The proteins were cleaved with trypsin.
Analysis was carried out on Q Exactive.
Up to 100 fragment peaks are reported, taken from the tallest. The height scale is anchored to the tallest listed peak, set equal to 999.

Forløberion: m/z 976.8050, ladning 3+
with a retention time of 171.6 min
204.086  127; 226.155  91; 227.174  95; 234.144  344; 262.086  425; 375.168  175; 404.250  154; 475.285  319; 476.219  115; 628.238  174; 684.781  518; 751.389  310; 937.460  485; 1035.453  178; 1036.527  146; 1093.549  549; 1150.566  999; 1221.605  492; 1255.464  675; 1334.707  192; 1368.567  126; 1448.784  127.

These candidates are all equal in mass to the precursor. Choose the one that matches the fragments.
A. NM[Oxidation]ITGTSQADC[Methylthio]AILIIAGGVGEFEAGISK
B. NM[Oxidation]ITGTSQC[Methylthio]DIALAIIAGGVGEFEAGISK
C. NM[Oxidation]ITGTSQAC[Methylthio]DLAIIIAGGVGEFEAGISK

A fits best.

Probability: 99%
Annotated peaks:
227.174 → internal IL
234.144 → y2
262.086 → b2
375.168 → b3
404.250 → y4
475.285 → y5
476.219 → b4
751.389 → y7
937.460 → y9
1035.453 → b10
1036.527 → y10
1093.549 → y11
1150.566 → y12
1221.605 → y13
1255.464 → b12
1334.707 → y14
1368.567 → b13